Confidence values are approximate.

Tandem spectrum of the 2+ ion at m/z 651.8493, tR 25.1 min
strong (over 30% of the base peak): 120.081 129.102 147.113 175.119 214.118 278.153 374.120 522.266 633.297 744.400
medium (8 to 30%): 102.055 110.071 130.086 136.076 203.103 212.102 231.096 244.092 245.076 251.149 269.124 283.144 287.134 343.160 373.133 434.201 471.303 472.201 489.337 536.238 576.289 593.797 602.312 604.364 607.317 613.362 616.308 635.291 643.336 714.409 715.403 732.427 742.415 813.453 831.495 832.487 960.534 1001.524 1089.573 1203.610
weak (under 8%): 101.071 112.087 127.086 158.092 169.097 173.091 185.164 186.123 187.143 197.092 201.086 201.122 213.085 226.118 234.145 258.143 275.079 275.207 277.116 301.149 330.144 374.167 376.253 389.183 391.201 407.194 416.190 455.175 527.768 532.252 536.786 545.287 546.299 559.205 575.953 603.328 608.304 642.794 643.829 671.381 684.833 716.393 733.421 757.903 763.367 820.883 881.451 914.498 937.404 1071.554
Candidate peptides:
1) VNEEVQDLTKK (99%)
Mods: none
Monoisotopic mass: 1301.6827 Da
Share of listed intensity explained: 35%
Measured neutral mass: 1301.684 Da
Residues the ladder does not order: none
Fragment ions:
- y1-H2O, 129.102
- y1, 147.113
- b2, 214.118
- y9, 1089.573
- y10^2, 602.312
- y7, 831.495
- y6, 732.427
- y8, 960.534
- y1-NH3, 130.086
- b3, 343.160
- prec-NH3^2, 643.336
- b4, 472.201
- immonium E, 102.055
- y6-H2O, 714.409
- y4, 489.337
- y10-NH3^2, 593.797
- internal-NEE, 373.133
- y10, 1203.610
- y5, 604.364
- immonium Q, 101.071
- b4-NH3, 455.175
- y9^2, 545.287
- y3, 376.253
- y9-H2O, 1071.554
- b2-NH3, 197.092
- a2, 186.123
- y2, 275.207

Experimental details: Derived from Nasonia vitripennis. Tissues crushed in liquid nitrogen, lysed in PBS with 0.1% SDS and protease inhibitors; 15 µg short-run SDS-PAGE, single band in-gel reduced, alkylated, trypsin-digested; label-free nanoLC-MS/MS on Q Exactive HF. Digestion was done with trypsin. Spectra were acquired on Q Exactive HF.